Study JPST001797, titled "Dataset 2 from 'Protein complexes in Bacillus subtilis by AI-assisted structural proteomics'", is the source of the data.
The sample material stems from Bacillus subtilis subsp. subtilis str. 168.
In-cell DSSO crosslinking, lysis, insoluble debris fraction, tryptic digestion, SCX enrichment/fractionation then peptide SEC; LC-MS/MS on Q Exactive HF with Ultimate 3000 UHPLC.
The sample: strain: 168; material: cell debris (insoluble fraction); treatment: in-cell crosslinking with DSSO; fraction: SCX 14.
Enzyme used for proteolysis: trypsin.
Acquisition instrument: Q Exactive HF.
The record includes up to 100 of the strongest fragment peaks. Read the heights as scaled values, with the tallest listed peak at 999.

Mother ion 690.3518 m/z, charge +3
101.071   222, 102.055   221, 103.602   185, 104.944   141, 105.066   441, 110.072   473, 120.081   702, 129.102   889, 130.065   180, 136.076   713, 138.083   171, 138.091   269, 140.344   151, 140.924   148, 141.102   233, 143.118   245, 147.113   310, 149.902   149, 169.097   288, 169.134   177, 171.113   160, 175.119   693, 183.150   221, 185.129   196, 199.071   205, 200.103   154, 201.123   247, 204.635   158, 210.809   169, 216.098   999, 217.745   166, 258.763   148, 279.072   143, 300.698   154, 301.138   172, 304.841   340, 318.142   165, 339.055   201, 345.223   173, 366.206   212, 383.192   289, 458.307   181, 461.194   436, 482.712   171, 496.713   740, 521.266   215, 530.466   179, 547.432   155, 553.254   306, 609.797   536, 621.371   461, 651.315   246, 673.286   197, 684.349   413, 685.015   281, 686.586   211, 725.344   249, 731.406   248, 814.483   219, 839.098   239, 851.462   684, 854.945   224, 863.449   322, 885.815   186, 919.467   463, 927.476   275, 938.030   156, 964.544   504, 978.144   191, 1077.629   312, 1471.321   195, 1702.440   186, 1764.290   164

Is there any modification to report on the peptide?
None.

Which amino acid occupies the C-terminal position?
R, that is, arginine.

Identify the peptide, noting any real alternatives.
SQQSSHEHALLTEYLAVR
Posterior probability: 0.99

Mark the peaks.
| m/z | ion |
|---|---|
| 175.119 | y1 |
| 345.223 | y3 |
| 458.307 | y4 |
| 621.371 | y5 |
| 851.462 | y7 |
| 964.544 | y8 |
| 1077.629 | y9 |
| 863.449 | y15^2+ |
| 927.476 | y16^2+ |
| 216.098 | b2 |
| 461.194 | b8^2+ |
| 496.713 | b9^2+ |
| 553.254 | b10^2+ |
| 609.797 | b11^2+ |
| 199.071 | b2-NH3 |
| 651.315 | b12-H2O^2+ |
| 684.349 | precursor-H2O^3+ |
| 143.118 | int(AV-CO) |
| 171.113 | int(AV) |
| 185.129 | int(AL) |
| 101.071 | immonium Q |
| 102.055 | immonium E |
| 110.072 | immonium H |
| 136.076 | immonium Y |

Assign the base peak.
m/z 216.098 represents b2, namely the first 2 residues (SQ), charge 1+.